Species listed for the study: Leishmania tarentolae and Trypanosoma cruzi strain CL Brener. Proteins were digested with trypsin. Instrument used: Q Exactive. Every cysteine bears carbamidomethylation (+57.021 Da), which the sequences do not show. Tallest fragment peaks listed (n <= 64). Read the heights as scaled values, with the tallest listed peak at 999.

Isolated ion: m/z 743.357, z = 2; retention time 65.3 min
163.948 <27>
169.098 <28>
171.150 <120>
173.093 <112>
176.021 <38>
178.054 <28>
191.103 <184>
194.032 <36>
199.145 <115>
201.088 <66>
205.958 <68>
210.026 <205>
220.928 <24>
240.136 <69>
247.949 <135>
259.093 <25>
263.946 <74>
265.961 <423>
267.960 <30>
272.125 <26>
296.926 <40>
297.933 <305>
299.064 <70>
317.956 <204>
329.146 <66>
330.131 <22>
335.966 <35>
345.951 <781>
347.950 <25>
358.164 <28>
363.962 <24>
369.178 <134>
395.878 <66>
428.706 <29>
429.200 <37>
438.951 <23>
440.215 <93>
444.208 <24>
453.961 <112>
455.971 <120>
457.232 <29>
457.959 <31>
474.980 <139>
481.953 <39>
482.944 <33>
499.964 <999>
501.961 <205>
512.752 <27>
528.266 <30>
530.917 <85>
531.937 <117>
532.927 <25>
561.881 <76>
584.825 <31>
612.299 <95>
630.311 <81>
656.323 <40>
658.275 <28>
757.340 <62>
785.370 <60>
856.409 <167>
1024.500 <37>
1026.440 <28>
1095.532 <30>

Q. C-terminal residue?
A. Alanine, i.e. A.

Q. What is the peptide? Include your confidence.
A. VVEEAQEAPAAEATA [99%]

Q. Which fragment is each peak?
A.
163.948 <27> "unassigned"
169.098 <28> "unassigned"
171.150 <120> "a2"
173.093 <112> "y2-18"
176.021 <38> "unassigned"
178.054 <28> "unassigned"
191.103 <184> "y2"
194.032 <36> "unassigned"
199.145 <115> "b2"
201.088 <66> "unassigned"
205.958 <68> "unassigned"
210.026 <205> "unassigned"
220.928 <24> "unassigned"
240.136 <69> "unassigned"
247.949 <135> "unassigned"
259.093 <25> "unassigned"
263.946 <74> "unassigned"
265.961 <423> "unassigned"
267.960 <30> "unassigned"
272.125 <26> "unassigned"
296.926 <40> "unassigned"
297.933 <305> "unassigned"
299.064 <70> "unassigned"
317.956 <204> "unassigned"
329.146 <66> "unassigned"
330.131 <22> "unassigned"
335.966 <35> "unassigned"
345.951 <781> "unassigned"
347.950 <25> "unassigned"
358.164 <28> "unassigned"
363.962 <24> "unassigned"
369.178 <134> "unassigned"
395.878 <66> "unassigned"
428.706 <29> "unassigned"
429.200 <37> "unassigned"
438.951 <23> "unassigned"
440.215 <93> "unassigned"
444.208 <24> "y5-18"
453.961 <112> "unassigned"
455.971 <120> "unassigned"
457.232 <29> "b4"
457.959 <31> "unassigned"
474.980 <139> "unassigned"
481.953 <39> "unassigned"
482.944 <33> "unassigned"
499.964 <999> "unassigned"
501.961 <205> "unassigned"
512.752 <27> "unassigned"
528.266 <30> "b5"
530.917 <85> "unassigned"
531.937 <117> "unassigned"
532.927 <25> "unassigned"
561.881 <76> "unassigned"
584.825 <31> "unassigned"
612.299 <95> "y7-18"
630.311 <81> "y7"
656.323 <40> "b6"
658.275 <28> "unassigned"
757.340 <62> "unassigned"
785.370 <60> "b7"
856.409 <167> "b8"
1024.500 <37> "b10"
1026.440 <28> "unassigned"
1095.532 <30> "b11"

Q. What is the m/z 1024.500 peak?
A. Assignment for m/z 1024.500: b10, i.e. the first 10 residues (VVEEAQEAPA), charge 1+.

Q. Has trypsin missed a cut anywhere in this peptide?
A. No site was missed.

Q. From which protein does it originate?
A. Small ribosomal subunit protein eS1B (Tc00.1047053511001.9, Q4DZ41, Trypanosoma cruzi), residues 247 to 261; the same sequence is also encoded elsewhere (other genes: 1).

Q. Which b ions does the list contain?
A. b2, b4, b5, b6, b7, b8, b10 and b11.